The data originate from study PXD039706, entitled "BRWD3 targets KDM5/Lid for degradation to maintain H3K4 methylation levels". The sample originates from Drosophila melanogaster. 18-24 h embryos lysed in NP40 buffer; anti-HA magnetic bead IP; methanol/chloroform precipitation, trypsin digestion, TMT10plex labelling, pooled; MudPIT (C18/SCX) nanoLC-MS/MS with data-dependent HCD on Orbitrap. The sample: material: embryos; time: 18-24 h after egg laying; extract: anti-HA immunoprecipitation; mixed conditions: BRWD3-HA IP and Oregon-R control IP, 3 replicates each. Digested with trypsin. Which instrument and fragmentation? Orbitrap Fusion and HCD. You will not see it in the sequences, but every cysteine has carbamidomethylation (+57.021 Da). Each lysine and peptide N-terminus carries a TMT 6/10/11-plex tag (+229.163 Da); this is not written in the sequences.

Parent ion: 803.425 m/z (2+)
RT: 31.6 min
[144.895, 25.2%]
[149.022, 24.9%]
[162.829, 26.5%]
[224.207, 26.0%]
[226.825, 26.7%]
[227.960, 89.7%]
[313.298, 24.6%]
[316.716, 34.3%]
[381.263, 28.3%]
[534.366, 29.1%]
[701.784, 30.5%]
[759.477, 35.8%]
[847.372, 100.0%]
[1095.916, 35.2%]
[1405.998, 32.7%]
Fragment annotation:
m/z 847.37: y7
m/z 759.48: b3
Proposed peptide: KGDPACDQTR
Certainty: 60%